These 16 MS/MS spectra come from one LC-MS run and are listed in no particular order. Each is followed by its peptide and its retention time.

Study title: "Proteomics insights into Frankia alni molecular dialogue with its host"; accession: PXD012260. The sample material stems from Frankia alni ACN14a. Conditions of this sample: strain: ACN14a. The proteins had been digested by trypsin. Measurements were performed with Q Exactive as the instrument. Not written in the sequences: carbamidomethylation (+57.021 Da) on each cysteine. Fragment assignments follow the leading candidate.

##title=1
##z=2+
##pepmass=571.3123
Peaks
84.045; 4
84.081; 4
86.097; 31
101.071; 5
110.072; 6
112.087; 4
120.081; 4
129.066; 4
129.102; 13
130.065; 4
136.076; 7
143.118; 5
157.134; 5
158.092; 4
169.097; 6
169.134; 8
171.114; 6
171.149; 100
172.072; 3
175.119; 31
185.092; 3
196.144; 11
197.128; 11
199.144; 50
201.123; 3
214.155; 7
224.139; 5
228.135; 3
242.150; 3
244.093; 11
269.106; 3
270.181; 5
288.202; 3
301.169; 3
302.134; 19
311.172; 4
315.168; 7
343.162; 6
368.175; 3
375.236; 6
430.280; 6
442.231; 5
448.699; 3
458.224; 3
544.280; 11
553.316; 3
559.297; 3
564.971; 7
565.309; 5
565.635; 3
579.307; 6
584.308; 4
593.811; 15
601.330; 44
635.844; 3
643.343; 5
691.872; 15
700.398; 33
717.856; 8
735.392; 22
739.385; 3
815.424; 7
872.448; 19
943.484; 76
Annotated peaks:
175.119  y1 +R
288.202  y2 +L
375.236  y3 +S
601.330  y5 +PE
301.169  y5^2
700.398  y6 +V
815.424  y7 +D
872.448  y8 +G
943.484  y9 +A
199.144  b2 +VV
270.181  b3 +A
442.231  b5 +GD
158.092  y1-NH3
584.308  y5-NH3
171.149  a2
101.071  int. AG-CO
129.066  int. AG
143.118  int. VA-CO
169.134  int. VP-CO
171.114  int. VA
197.128  int. VP
201.123  int. SL
228.135  int. VAG
244.093  int. AGD
343.162  int. VAGD
84.045  immonium E-H2O
86.097  immonium L/I
112.087  immonium R-NH3
Likeliest peptide: VVAGDVPESLR
Certainty: 0.99
RT: 33.5 min

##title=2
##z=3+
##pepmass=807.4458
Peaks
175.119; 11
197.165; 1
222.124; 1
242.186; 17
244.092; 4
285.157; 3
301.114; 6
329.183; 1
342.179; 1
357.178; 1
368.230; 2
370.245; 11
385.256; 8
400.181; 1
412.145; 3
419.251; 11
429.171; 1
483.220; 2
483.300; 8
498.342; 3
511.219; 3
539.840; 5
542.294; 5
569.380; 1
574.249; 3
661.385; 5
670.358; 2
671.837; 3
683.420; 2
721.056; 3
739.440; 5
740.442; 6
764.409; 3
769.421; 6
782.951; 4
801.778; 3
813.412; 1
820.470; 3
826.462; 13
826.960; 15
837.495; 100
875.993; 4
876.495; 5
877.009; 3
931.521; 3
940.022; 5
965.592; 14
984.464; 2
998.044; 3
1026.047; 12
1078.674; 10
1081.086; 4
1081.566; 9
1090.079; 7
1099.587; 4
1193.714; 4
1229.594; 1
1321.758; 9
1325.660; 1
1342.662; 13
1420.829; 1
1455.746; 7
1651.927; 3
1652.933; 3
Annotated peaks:
175.119  y1 +R
385.256  y3 +PL
498.342  y4 +L
569.380  y5 +A
683.420  y6 +N
740.442  y7 +G
837.495  y8 +P
419.251  y8^2
965.592  y9 +K
483.300  y9^2
1078.674  y10 +I
539.840  y10^2
1193.714  y11 +D
1321.758  y13 +GA
661.385  y13^2
1420.829  y14 +V
782.951  y16^2 +SG
1651.927  y17 +S
826.462  y17^2
875.993  y18^2 +V
940.022  y19^2 +Q
1026.047  y21^2 +GD
1090.079  y22^2 +Q
242.186  b2 +LK
370.245  b3 +Q
542.294  b5 +GD
670.358  b6 +Q
769.421  b7 +V
1099.587  b11
1342.662  b14 +GAD
671.837  b14^2
1455.746  b15 +I
368.230  y3-NH3
820.470  y8-NH3
931.521  y19-NH3^2
1081.566  b11-H2O
801.778  precursor-NH3^3
244.092  int. DQ
285.157  int. GVGA
301.114  int. QGD
357.178  int. GADI
400.181  int. GDQV
429.171  int. QGDQ
826.960  y17^2 iso1
876.495  y18^2 iso1
1652.933  y17 iso1
Likeliest peptide: LKQGDQVSSGVGADIKPGNALPLR
Certainty: 0.99
RT: 36.8 min

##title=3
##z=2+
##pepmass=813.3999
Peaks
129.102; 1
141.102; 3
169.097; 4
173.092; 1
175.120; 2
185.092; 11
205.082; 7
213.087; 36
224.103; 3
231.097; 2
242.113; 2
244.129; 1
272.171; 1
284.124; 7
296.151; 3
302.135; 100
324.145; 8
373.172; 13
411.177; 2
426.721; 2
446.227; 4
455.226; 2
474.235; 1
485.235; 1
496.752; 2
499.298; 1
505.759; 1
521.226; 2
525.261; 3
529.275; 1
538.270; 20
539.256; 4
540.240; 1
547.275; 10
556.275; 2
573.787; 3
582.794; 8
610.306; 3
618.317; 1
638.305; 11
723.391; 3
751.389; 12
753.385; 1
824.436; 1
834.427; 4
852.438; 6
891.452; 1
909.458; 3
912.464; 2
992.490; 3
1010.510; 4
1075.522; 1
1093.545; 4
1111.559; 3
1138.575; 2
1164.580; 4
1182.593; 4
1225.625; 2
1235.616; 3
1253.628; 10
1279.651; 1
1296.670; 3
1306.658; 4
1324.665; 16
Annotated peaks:
205.082  y2 +DA
302.135  y3 +P
373.172  y4 +A
324.145  b2 +HW
411.177  b3 +S
638.305  b5 +QV
751.389  b6 +L
852.438  b7 +T
909.458  b8 +G
1010.510  b9 +T
505.759  b9^2
1111.559  b10 +T
556.275  b10^2
1182.593  b11 +A
1253.628  b12 +A
1324.665  b13 +A
284.124  y3-H2O
521.226  b4-H2O
834.427  b7-H2O
891.452  b8-H2O
446.227  b8-H2O^2
992.490  b9-H2O
496.752  b9-H2O^2
1093.545  b10-H2O
547.275  b10-H2O^2
1164.580  b11-H2O
582.794  b11-H2O^2
1235.616  b12-H2O
618.317  b12-H2O^2
1306.658  b13-H2O
296.151  a2
610.306  a5
723.391  a6
1225.625  a12
1296.670  a13
141.102  int. AP-CO
169.097  int. AP
173.092  int. TA
185.092  int. PD-CO
213.087  int. PD
244.129  int. TAA
Likeliest peptide: HWSQVLTGTTAAAPDA
Certainty: 0.99
RT: 42.1 min

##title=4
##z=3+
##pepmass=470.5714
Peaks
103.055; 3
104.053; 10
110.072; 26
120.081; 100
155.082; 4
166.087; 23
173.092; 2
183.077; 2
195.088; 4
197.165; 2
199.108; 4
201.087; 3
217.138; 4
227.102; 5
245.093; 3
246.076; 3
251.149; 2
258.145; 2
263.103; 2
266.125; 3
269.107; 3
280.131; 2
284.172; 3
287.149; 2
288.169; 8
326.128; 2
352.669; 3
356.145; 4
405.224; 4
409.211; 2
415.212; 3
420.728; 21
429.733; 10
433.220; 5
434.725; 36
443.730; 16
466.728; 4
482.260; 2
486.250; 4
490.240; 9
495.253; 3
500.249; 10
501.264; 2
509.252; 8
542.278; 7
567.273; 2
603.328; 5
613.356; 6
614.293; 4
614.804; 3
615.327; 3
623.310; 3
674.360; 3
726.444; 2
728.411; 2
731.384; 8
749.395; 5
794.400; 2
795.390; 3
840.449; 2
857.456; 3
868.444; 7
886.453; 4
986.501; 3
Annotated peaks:
166.087  y1 +F
280.131  y2 +N
201.087  b2 +EA
749.395  b8
886.453  b9 +H
443.730  b9^2
509.252  b10^2 +M
263.103  y2-NH3
183.077  b2-H2O
433.220  b4-H2O
490.240  b5-H2O
603.328  b6-H2O
674.360  b7-H2O
731.384  b8-H2O
868.444  b9-H2O
434.725  b9-H2O^2
500.249  b10-H2O^2
173.092  a2
195.088  int. HG
251.149  int. LH
266.125  int. AGH
269.107  int. HM
326.128  int. GHM
104.053  immonium M
110.072  immonium H
120.081  immonium F
Likeliest peptide: EALHGLAGHMINF
Certainty: 0.99
RT: 48.0 min

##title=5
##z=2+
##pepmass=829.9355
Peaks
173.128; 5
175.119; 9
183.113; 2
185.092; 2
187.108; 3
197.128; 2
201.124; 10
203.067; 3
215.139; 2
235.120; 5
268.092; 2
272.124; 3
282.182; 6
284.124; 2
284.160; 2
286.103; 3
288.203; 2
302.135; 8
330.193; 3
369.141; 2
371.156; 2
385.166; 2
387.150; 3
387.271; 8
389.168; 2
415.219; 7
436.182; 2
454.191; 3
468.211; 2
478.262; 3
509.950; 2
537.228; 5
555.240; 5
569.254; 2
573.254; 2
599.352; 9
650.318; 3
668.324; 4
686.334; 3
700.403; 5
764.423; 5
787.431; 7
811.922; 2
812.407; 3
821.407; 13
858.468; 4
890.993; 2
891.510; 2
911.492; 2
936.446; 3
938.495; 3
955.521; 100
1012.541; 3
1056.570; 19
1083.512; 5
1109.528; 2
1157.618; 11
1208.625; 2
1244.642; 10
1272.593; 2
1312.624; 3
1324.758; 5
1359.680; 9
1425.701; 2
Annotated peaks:
175.119  y1 +R
288.203  y2 +L
387.271  y3 +V
599.352  y5 +PD
700.403  y6 +T
787.431  y7 +S
858.468  y8 +A
955.521  y9 +P
478.262  y9^2
1056.570  y10 +T
1157.618  y11 +T
1244.642  y12 +S
1359.680  y13 +D
201.124  b2 +LS
415.219  b4 +VD
1272.593  b13
938.495  y9-NH3
183.113  b2-H2O
282.182  b3-H2O
686.334  b7-H2O
173.128  a2
187.108  int. SV
203.067  int. DS
284.124  int. SVD-H2O
302.135  int. SVD
389.168  int. SVDS
569.254  int. PASTPD
Likeliest peptide: LSVDSTTPASTPDVLR
Certainty: 0.99
RT: 43.1 min

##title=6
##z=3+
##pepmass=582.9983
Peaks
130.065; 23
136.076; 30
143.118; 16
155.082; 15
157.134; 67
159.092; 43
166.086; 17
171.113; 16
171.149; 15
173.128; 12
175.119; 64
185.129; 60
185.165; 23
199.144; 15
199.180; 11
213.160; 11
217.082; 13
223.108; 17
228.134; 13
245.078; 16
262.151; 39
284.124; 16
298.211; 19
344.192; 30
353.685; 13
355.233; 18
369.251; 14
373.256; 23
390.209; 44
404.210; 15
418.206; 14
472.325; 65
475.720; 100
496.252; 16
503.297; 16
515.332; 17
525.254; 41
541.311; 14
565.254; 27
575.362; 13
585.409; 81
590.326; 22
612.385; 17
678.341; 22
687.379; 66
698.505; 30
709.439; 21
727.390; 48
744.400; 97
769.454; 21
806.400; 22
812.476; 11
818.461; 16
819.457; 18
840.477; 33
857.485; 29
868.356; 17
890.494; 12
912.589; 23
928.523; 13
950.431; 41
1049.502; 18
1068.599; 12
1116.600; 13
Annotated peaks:
175.119  y1 +R
390.209  y4 +GGT
503.297  y5 +L
590.326  y6 +S
687.379  y7 +P
344.192  y7^2
744.400  y8 +G
857.485  y9 +L
928.523  y10 +A
1116.600  y12 +ST
185.129  b2 +AI
298.211  b3 +I
369.251  b4 +A
819.457  b8
890.494  b9 +A
157.134  a2
228.134  int. LGG
136.076  immonium Y
Likeliest peptide: AIIAVYSTALGPSLGGTR
Certainty: 0.99
RT: 54.2 min

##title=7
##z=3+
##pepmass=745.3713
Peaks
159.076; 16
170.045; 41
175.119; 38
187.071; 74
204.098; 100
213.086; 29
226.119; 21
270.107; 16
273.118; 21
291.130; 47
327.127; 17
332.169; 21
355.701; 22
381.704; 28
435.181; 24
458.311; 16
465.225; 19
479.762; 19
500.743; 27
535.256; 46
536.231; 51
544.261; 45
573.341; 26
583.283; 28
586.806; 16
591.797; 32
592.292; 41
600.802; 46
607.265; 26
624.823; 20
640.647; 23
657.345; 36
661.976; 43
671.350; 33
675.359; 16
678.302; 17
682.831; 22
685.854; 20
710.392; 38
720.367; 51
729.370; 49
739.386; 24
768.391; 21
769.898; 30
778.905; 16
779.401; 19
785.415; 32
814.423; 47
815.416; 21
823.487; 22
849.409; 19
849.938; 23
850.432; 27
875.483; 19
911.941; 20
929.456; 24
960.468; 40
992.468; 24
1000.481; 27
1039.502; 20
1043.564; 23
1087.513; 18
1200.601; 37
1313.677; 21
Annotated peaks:
204.098  y2 +GQ
291.130  y3 +S
435.181  y5 +GS
536.231  y6 +T
607.265  y7 +A
678.302  y8 +A
1039.502  y23^2
671.350  b6
465.225  b9^2 +SGN
1000.481  b10 +A
500.743  b10^2
1087.513  b11 +S
544.261  b11^2
1200.601  b12 +L
600.802  b12^2
1313.677  b13 +L
657.345  b13^2
685.854  b14^2 +G
729.370  b15^2 +S
778.905  b16^2 +V
814.423  b17^2 +A
849.938  b18^2 +A
187.071  y2-NH3
273.118  y3-H2O
535.256  b11-H2O^2
591.797  b12-H2O^2
592.292  b12-NH3^2
720.367  b15-H2O^2
769.898  b16-H2O^2
159.076  int. AS
779.401  b16^2 iso1
850.432  b18^2 iso1
Likeliest peptide: RKAEADSGNASLLGSVAATGSSGQ
Certainty: 0.99
RT: 33.9 min

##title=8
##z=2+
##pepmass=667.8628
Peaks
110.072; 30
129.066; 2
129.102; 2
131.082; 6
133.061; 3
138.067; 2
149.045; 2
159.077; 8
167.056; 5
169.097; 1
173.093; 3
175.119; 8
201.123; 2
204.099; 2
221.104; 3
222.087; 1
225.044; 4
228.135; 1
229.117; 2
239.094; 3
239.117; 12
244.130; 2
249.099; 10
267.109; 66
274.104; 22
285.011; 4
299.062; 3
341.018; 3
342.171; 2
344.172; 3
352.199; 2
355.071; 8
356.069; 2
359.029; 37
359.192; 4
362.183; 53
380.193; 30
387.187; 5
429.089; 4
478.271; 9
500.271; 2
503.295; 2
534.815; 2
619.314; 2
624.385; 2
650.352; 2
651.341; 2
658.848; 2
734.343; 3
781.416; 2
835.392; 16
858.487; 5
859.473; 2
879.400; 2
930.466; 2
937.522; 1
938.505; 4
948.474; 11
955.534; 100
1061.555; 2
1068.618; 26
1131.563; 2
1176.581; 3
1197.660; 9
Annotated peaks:
175.119  y1 +R
503.295  y4 +TNL
858.487  y8
955.534  y9 +P
478.271  y9^2
1068.618  y10 +I
534.815  y10^2
1197.660  y11 +E
267.109  b2 +HE
380.193  b3 +I
937.522  y9-H2O
938.505  y9-NH3
249.099  b2-H2O
362.183  b3-H2O
239.117  a2
352.199  a3
228.135  int. NL
110.072  immonium H
Likeliest peptide: HEIPGGQLTNLR
Certainty: 0.99
Likely interfering peptide: SADLLTDRGTTAGG/2 at m/z 667.83, with y2 133.061, b2 159.077, y3 204.099, b3 274.104, b4 387.187, b5 500.271, y7 619.314, y8 734.343, y9 835.392, y10 948.474, y11 1061.555, b11 1131.563, y12 1176.581
RT: 30.8 min

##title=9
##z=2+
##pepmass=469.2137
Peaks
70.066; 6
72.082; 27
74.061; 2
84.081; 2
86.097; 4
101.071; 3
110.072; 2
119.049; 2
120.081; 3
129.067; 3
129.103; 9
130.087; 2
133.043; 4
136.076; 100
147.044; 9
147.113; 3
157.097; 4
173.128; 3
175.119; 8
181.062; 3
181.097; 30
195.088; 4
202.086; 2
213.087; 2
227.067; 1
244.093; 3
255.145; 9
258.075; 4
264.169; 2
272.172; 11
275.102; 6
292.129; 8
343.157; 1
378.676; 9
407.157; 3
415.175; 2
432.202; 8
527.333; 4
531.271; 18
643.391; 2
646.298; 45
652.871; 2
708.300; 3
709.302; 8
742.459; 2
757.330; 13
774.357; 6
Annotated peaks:
175.119  y1 +R
272.172  y2 +P
432.202  y3 +C
531.271  y4 +V
646.298  y5 +D
774.357  y6 +Q
292.129  b2 +YQ
407.157  b3 +D
255.145  y2-NH3
415.175  y3-NH3
757.330  y6-NH3
378.676  y6-H2O^2
275.102  b2-NH3
244.093  int. QD
70.066  immonium P
72.082  immonium V
101.071  immonium Q
133.043  immonium C(cam)
136.076  immonium Y
Likeliest peptide: YQDVCPR
Certainty: 0.99
RT: 15.9 min

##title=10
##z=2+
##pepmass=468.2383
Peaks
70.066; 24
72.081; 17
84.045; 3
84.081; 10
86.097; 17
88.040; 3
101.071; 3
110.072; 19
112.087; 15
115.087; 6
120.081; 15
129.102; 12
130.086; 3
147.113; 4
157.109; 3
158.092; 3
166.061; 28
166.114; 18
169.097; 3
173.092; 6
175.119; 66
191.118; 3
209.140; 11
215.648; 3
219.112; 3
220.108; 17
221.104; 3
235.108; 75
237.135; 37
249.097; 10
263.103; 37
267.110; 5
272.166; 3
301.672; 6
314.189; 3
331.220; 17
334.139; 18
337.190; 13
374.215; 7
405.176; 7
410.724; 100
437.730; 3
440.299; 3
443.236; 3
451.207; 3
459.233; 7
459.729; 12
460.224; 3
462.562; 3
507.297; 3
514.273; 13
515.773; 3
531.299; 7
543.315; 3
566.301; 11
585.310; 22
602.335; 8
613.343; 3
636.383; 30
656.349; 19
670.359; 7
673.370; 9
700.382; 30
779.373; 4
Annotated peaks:
175.119  y1 +R
331.220  y2 +R
531.299  y4 +AE
602.335  y5 +A
301.672  y5^2
673.370  y6 +A
337.190  y6^2
410.724  y7^2 +F
263.103  b2 +DF
334.139  b3 +A
405.176  b4 +A
157.109  y1-H2O
158.092  y1-NH3
314.189  y2-NH3
443.236  y3-NH3
514.273  y4-NH3
585.310  y5-NH3
656.349  y6-NH3
88.040  a1
235.108  a2
459.233  precursor-H2O^2
459.729  precursor-NH3^2
191.118  int. FA-CO
219.112  int. FA
84.045  immonium E-H2O
112.087  immonium R-NH3
120.081  immonium F
Likeliest peptide: DFAAAERR
Certainty: 0.99
RT: 15.3 min

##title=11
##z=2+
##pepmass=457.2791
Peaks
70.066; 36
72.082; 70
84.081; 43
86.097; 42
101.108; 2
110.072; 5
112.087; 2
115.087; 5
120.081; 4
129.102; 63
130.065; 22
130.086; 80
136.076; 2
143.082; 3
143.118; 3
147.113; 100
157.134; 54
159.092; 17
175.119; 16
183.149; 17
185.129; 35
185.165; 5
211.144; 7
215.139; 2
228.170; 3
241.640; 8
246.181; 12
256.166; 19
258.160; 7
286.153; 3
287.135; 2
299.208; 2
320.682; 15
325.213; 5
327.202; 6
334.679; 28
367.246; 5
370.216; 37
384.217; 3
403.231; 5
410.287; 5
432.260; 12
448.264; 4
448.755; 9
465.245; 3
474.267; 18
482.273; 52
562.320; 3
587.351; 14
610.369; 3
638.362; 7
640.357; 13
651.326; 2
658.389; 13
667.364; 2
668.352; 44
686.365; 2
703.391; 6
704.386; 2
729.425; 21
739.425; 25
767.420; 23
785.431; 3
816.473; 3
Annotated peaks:
175.119  y1 +R
403.231  y3 +VE
474.267  y4 +A
587.351  y5 +L
658.389  y6 +A
729.425  y7 +A
185.129  b2 +AL
256.166  b3 +A
327.202  b4 +A
286.153  y2-H2O
287.135  y2-NH3
157.134  a2
228.170  a3
299.208  a4
72.082  immonium V
86.097  immonium L/I
112.087  immonium R-NH3
Likeliest peptide: ALAALAVER
Certainty: 0.99
RT: 35.5 min

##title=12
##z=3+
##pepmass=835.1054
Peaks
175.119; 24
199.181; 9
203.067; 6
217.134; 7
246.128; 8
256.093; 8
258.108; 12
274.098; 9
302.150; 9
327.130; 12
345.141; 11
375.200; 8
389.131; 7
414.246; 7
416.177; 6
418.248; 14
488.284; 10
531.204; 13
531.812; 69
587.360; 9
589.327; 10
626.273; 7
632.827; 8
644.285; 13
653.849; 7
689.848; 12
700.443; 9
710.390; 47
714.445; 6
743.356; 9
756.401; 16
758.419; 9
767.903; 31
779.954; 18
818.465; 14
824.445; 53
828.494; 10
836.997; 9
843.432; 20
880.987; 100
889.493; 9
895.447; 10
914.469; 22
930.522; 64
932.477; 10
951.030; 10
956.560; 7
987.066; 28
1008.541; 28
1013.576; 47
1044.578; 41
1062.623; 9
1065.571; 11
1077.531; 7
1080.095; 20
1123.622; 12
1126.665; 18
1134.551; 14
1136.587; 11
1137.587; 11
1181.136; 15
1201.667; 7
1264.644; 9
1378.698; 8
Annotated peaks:
175.119  y1 +R
414.246  y4 +PAA
418.248  y8^2
1062.623  y11 +GVA
531.812  y11^2
589.327  y12^2 +D
653.849  y13^2 +E
710.390  y14^2 +L
767.903  y15^2 +D
824.445  y16^2 +L
880.987  y17^2 +I
930.522  y18^2 +V
987.066  y19^2 +L
1044.578  y20^2 +D
1080.095  y21^2 +A
258.108  b3 +AAD
345.141  b4 +S
416.177  b5 +A
531.204  b6 +D
644.285  b7 +L
743.356  b8 +V
818.465  y8-NH3
889.493  y9-NH3
327.130  b4-H2O
626.273  b7-H2O
203.067  int. DS
389.131  int. DSAD
Likeliest peptide: AADSADLVILDLEDGVAPPARPAAR
Certainty: 0.90
RT: 55.5 min

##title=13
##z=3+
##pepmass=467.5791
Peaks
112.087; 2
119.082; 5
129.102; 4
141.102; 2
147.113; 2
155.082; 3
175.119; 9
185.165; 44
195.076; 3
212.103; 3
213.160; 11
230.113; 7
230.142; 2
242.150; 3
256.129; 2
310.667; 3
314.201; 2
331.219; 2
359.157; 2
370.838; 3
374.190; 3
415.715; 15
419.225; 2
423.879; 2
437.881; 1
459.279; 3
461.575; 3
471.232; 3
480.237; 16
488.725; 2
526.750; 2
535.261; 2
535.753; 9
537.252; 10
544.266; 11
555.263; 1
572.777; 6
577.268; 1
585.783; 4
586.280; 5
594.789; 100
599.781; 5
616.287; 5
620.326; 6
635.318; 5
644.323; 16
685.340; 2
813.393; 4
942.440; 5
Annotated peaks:
175.119  y1 +R
331.219  y2 +R
459.279  y3 +Q
230.142  y3^2
415.715  y7^2
480.237  y8^2 +E
544.266  y9^2 +Q
594.789  y10^2 +T
644.323  y11^2 +V
213.160  b2 +LV
685.340  y5-NH3
813.393  y7-NH3
471.232  y8-H2O^2
535.261  y9-H2O^2
535.753  y9-NH3^2
585.783  y10-H2O^2
586.280  y10-NH3^2
635.318  y11-H2O^2
185.165  a2
461.575  precursor-H2O^3
212.103  int. TQ-H2O
230.113  int. TQ
359.157  int. TQE
112.087  immonium R-NH3
Likeliest peptide: LVTQEGANEQRR
Certainty: 0.99
RT: 10.5 min

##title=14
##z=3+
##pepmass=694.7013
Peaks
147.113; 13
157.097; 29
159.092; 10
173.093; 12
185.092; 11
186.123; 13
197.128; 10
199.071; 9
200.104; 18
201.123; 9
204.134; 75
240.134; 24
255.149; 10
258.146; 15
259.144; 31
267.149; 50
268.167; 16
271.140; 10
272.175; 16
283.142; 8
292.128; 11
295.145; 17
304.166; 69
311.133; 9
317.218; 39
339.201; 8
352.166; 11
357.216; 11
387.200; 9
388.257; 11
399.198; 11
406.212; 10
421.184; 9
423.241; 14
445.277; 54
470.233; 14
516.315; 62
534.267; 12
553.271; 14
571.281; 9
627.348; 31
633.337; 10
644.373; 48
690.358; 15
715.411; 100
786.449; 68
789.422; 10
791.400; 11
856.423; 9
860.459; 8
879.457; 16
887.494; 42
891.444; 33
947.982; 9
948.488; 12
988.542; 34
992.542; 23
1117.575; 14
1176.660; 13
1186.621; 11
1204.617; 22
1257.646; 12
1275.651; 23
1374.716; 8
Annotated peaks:
147.113  y1 +K
204.134  y2 +G
317.218  y3 +I
388.257  y4 +A
445.277  y5 +G
516.315  y6 +A
644.373  y7 +Q
715.411  y8 +A
786.449  y9 +A
887.494  y10 +T
988.542  y11 +T
1117.575  y12 +E
1204.617  y13 +S
1275.651  y14 +A
1374.716  y15 +V
157.097  b2 +GV
304.166  b3 +F
186.123  y2-H2O
627.348  y7-NH3
1257.646  y14-H2O
690.358  b7-H2O
789.422  b8-H2O
860.459  b9-H2O
173.093  int. TA
200.104  int. AQ
201.123  int. SI
240.134  int. GSI-H2O
258.146  int. GSI
267.149  int. FF-CO
271.140  int. AAQ
292.128  int. FGS
295.145  int. FF
352.166  int. FFG
357.216  int. GSIV
Likeliest peptide: GVFFGSIVASETTAAQAGAIGK
Certainty: 0.99
RT: 55.7 min

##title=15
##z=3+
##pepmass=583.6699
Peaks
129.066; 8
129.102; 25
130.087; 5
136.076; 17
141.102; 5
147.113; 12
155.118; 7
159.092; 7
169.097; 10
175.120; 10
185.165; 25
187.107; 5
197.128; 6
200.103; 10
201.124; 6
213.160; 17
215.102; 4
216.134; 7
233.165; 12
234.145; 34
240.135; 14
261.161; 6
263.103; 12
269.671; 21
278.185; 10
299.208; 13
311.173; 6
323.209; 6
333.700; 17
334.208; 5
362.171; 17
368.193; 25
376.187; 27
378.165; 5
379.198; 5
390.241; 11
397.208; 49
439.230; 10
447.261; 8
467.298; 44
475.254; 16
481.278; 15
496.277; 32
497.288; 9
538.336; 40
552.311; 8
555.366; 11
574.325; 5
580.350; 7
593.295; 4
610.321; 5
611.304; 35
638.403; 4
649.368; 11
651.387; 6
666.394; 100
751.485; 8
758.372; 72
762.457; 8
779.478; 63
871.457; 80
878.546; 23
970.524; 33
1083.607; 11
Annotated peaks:
147.113  y1 +K
234.145  y2 +S
397.208  y3 +Y
496.277  y4 +V
611.304  y5 +D
758.372  y6 +F
871.457  y7 +L
970.524  y8 +V
1083.607  y9 +L
299.208  b3 +KVA
467.298  b5 +PA
538.336  b6 +A
269.671  b6^2
666.394  b7 +Q
333.700  b7^2
779.478  b8 +L
390.241  b8^2
878.546  b9 +V
129.102  y1-H2O
130.087  y1-NH3
216.134  y2-H2O
379.198  y3-H2O
593.295  y5-H2O
141.102  b3-H2O^2
261.161  b6-NH3^2
649.368  b7-NH3
762.457  b8-NH3
638.403  a7
751.485  a8
169.097  int. AP
185.165  int. LV-CO
187.107  int. DV-CO
200.103  int. AQ
213.160  int. LV
215.102  int. DV
240.135  int. APA
263.103  int. FD
311.173  int. APAA
362.171  int. FDV
368.193  int. PAAQ
376.187  int. LFD
378.165  int. DVY
475.254  int. VLFD
481.278  int. PAAQL
136.076  immonium Y
Likeliest peptide: KVAPAAQLVLFDVYSK
Certainty: 0.99
RT: 53.1 min

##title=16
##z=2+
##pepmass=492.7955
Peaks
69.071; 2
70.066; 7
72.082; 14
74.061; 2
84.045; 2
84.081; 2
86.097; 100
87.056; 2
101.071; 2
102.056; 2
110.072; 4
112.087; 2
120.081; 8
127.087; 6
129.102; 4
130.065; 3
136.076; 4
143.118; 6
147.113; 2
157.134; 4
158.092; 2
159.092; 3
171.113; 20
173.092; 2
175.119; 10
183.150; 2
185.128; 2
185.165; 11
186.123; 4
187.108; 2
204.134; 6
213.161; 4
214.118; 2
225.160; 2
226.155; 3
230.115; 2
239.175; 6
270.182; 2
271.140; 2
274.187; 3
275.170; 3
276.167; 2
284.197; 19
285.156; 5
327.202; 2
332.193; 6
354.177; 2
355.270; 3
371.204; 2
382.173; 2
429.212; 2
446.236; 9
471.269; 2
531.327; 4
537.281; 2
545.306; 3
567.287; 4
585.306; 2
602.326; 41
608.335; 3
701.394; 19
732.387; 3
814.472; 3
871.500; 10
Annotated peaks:
147.113  y1 +K
204.134  y2 +G
275.170  y3 +A
332.193  y4 +G
446.236  y5 +N
545.306  y6 +V
602.326  y7 +G
701.394  y8 +V
814.472  y9 +L
871.500  y10 +G
171.113  b2 +IG
284.197  b3 +L
129.102  y1-H2O
186.123  y2-H2O
187.108  y2-NH3
429.212  y5-NH3
143.118  a2
185.165  int. LV-CO
213.161  int. LV
214.118  int. VN
270.182  int. GLV
271.140  int. GVN
327.202  int. GLVG
72.082  immonium V
84.081  immonium K-NH3
86.097  immonium L/I
87.056  immonium N
Likeliest peptide: IGLVGVNGAGK
Certainty: 0.99
RT: 33.7 min